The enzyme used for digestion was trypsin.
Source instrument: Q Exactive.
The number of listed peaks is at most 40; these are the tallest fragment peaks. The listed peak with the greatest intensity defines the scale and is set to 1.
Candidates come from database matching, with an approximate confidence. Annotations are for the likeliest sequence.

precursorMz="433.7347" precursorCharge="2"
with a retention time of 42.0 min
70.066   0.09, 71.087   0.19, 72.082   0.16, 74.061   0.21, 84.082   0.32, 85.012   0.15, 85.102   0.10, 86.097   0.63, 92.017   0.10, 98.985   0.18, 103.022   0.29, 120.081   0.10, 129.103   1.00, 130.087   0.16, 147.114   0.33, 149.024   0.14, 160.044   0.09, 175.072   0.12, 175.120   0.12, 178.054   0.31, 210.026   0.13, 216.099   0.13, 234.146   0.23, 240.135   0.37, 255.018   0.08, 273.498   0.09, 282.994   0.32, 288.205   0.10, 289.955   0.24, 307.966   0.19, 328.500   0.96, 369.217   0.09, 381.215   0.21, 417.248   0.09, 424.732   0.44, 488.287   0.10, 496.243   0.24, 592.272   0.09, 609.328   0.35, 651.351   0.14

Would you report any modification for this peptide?
No reportable modification.

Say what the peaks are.
147.114 = y1 +K, 234.146 = y2 +S, 381.215 = y3 +F, 496.243 = y4 +D, 609.328 = y5 +I, 369.217 = y6^2 +K, 129.103 = y1-18, 130.087 = y1-17, 240.135 = b2-18, 424.732 = precursor-18^2, 84.082 = imm(K-17), 86.097 = imm(L/I), 120.081 = imm(F)

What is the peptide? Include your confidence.
EKIDFSK
Chance of being right: 99%

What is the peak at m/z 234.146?
m/z 234.146 is labelled y2, which refers to the last 2 residues (SK), charge 1+.

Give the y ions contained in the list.
y1, y2, y3, y4, y5 and y6.

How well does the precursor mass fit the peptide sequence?
The calculated value is m/z 433.7345, and the resulting error is +0.4 ppm.